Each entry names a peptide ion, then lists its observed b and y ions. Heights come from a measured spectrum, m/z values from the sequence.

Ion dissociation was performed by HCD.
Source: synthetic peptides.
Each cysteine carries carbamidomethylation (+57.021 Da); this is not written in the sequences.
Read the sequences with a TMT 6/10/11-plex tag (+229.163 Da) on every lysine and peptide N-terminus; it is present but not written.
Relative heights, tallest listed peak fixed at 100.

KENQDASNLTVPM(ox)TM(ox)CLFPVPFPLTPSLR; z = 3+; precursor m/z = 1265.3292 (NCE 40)
1. (175.119,30) <y1>
2. (288.203,8) <y2>
3. (358.739,6) <b2++>
4. (415.760,4) <b3++>
5. (472.288,43) <y4>
6. (537.303,77) <b5++>
7. (572.822,24) <b6++>
8. (573.336,17) <y5>
9. (587.428,15) <b1>
10. (616.338,35) <b7++>
11. (673.359,99) <b8++>
12. (686.420,4) <y6>
13. (716.471,9) <b2>
14. (729.901,31) <b9++>
15. (780.425,12) <b10++>
16. (783.472,44) <y7>
17. (830.514,13) <b3>
18. (930.541,10) <y8>
19. (958.572,8) <b4>
20. (1027.594,76) <y9>
21. (1073.599,49) <b5>
22. (1126.662,6) <y10>
23. (1144.636,11) <b6>
24. (1223.715,100) <y11>
25. (1231.668,7) <b7>
26. (1345.711,26) <b8>
27. (1370.783,21) <y12>
28. (1458.795,13) <b9>
29. (1483.867,5) <y13>
30. (1559.843,9) <b10>
31. (1658.911,8) <b11>

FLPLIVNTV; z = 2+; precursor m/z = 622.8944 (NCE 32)
1. (118.086,3) <y1>
2. (219.134,24) <y2>
3. (333.177,4) <y3>
4. (377.239,7) <b1>
5. (490.323,46) <b2>
6. (587.375,5) <b3>
7. (700.460,93) <b4>
8. (813.544,100) <b5>
9. (912.612,39) <b6>
10. (1026.655,12) <b7>

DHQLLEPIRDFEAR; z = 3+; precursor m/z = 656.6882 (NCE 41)
1. (175.119,81) <y1>
2. (241.632,6) <b2++>
3. (246.156,96) <y2>
4. (305.661,100) <b3++>
5. (345.197,56) <b1>
6. (362.203,27) <b4++>
7. (375.199,3) <y3>
8. (418.745,3) <b5++>
9. (482.256,73) <b2>
10. (483.266,17) <b6++>
11. (502.270,23) <y8++>
12. (522.267,41) <y4>
13. (610.315,54) <b3>
14. (623.333,2) <y10++>
15. (637.294,15) <y5>
16. (666.385,4) <b9++>
17. (679.875,6) <y11++>
18. (723.399,25) <b4>
19. (723.899,7) <b10++>
20. (743.904,4) <y12++>
21. (797.433,3) <b11++>
22. (812.434,18) <y13++>
23. (836.483,12) <b5>
24. (861.954,6) <b12++>
25. (897.473,2) <b13++>
26. (906.479,12) <y7>
27. (965.525,14) <b6>
28. (1003.532,3) <y8>

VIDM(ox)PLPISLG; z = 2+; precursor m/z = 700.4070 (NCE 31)
1. (189.123,6) <y2>
2. (276.155,10) <y3>
3. (329.239,5) <b1>
4. (442.323,4) <b2>
5. (486.292,30) <y5>
6. (557.350,20) <b3>
7. (704.385,100) <b4>
8. (801.438,5) <b5>
9. (914.522,95) <b6>
10. (1124.659,7) <b8>
11. (1211.691,3) <b9>

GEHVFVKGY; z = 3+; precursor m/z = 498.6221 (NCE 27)
1. (182.081,4) <y1>
2. (277.150,59) <b3++>
3. (326.684,56) <b4++>
4. (400.219,35) <b5++>
5. (416.234,12) <b2>
6. (421.752,4) <y5++>
7. (449.753,8) <b6++>
8. (471.287,3) <y6++>
9. (553.293,100) <b3>
10. (596.361,56) <y3>
11. (652.362,17) <b4>
12. (695.429,50) <y4>
13. (799.430,4) <b5>
14. (842.497,82) <y5>
15. (941.566,9) <y6>

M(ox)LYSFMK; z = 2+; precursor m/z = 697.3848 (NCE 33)
1. (376.276,100) <y1>
2. (377.206,62) <b1>
3. (490.290,25) <b2>
4. (507.316,54) <y2>
5. (653.353,24) <b3>
6. (654.385,53) <y3>
7. (740.385,9) <b4>
8. (741.417,82) <y4>
9. (887.453,9) <b5>
10. (904.480,68) <y5>
11. (1017.564,38) <y6>

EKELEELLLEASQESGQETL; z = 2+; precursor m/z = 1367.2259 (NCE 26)
1. (359.213,13) <b1>
2. (634.304,29) <y6>
3. (763.347,28) <y7>
4. (842.992,25) <b10++>
5. (845.513,14) <b3>
6. (878.511,28) <b11++>
7. (891.405,17) <y8>
8. (922.027,16) <b12++>
9. (958.597,12) <b4>
10. (978.437,33) <y9>
11. (986.056,26) <b13++>
12. (1049.475,34) <y10>
13. (1050.578,83) <b14++>
14. (1087.640,23) <b5>
15. (1094.094,40) <b15++>
16. (1122.604,19) <b16++>
17. (1178.517,28) <y11>
18. (1186.634,100) <b17++>
19. (1216.682,17) <b6>
20. (1251.155,95) <b18++>
21. (1291.601,12) <y12>
22. (1301.679,98) <b19++>
23. (1329.767,25) <b7>
24. (1404.685,11) <y13>
25. (1442.851,32) <b8>
26. (1555.935,29) <b9>
27. (1684.977,16) <b10>
28. (1756.014,23) <b11>

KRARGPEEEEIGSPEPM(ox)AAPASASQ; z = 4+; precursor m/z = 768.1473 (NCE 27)
1. (147.076,25) <y1>
2. (234.108,31) <y2>
3. (305.146,4) <y3>
4. (392.178,4) <y4>
5. (547.642,1) <b10+++>
6. (560.267,32) <y6>
7. (585.337,1) <b11+++>
8. (604.344,2) <b12+++>
9. (631.305,5) <y7>
10. (633.355,10) <b13+++>
11. (708.720,47) <b15+++>
12. (741.071,2) <b16+++>
13. (790.083,11) <b17+++>
14. (813.762,28) <b18+++>
15. (837.441,100) <b19+++>
16. (893.471,12) <b21+++>
17. (922.481,11) <b22+++>
18. (946.160,22) <b23+++>
19. (949.528,2) <b13++>
20. (975.171,25) <b24+++>
21. (1062.576,10) <b15++>
22. (1255.657,4) <b19++>

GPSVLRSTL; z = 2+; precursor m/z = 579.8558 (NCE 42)
1. (132.102,7) <y1>
2. (233.150,13) <y2>
3. (287.192,27) <b1>
4. (320.182,2) <y3>
5. (388.237,2) <y7++>
6. (420.269,29) <b6++>
7. (436.764,1) <y8++>
8. (463.785,8) <b7++>
9. (471.276,35) <b3>
10. (476.283,10) <y4>
11. (514.309,10) <b8++>
12. (570.345,100) <b4>
13. (589.367,6) <y5>
14. (683.429,29) <b5>
15. (688.435,3) <y6>
16. (775.467,4) <y7>
17. (872.520,15) <y8>

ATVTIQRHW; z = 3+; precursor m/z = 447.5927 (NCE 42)
1. (205.097,5) <y1>
2. (301.207,46) <b1>
3. (342.156,18) <y2>
4. (402.255,100) <b2>
5. (498.257,8) <y3>
6. (500.311,7) <b7++>
7. (501.323,53) <b3>
8. (602.371,29) <b4>
9. (626.316,29) <y4>
10. (715.455,4) <b5>
11. (739.400,13) <y5>
12. (840.448,9) <y6>
13. (843.514,3) <b6>

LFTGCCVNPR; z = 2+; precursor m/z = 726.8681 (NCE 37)
1. (175.119,50) <y1>
2. (272.172,57) <y2>
3. (343.254,100) <b1>
4. (386.215,12) <y3>
5. (490.323,40) <b2>
6. (591.370,26) <b3>
7. (645.314,12) <y5>
8. (648.392,31) <b4>
9. (805.344,10) <y6>
10. (808.422,40) <b5>
11. (862.366,31) <y7>
12. (963.414,50) <y8>
13. (968.453,42) <b6>
14. (1067.521,21) <b7>
15. (1110.482,93) <y9>
16. (1181.564,34) <b8>

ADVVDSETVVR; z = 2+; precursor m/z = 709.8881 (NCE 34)
1. (175.119,50) <y1>
2. (274.187,5) <y2>
3. (301.207,17) <b1>
4. (373.256,4) <y3>
5. (416.234,65) <b2>
6. (474.303,29) <y4>
7. (515.303,20) <b3>
8. (603.346,3) <y5>
9. (614.371,22) <b4>
10. (690.378,100) <y6>
11. (729.398,77) <b5>
12. (805.405,9) <y7>
13. (816.430,9) <b6>
14. (904.473,10) <y8>
15. (945.473,17) <b7>
16. (1003.542,31) <y9>
17. (1046.520,14) <b8>
18. (1118.569,16) <y10>
19. (1145.589,11) <b9>
20. (1244.657,13) <b10>

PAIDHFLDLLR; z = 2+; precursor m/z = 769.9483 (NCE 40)
1. (175.119,80) <y1>
2. (288.203,11) <y2>
3. (327.223,4) <b1>
4. (382.219,59) <b5++>
5. (398.260,46) <b2>
6. (401.287,96) <y3>
7. (455.753,22) <b6++>
8. (511.344,22) <b3>
9. (512.295,7) <b7++>
10. (516.314,10) <y4>
11. (569.808,64) <b8++>
12. (626.371,100) <b4>
13. (629.398,8) <y5>
14. (763.430,28) <b5>
15. (776.466,9) <y6>
16. (910.498,8) <b6>
17. (913.525,90) <y7>
18. (1023.582,5) <b7>
19. (1028.552,10) <y8>
20. (1138.609,13) <b8>
21. (1141.636,4) <y9>
22. (1212.674,5) <y10>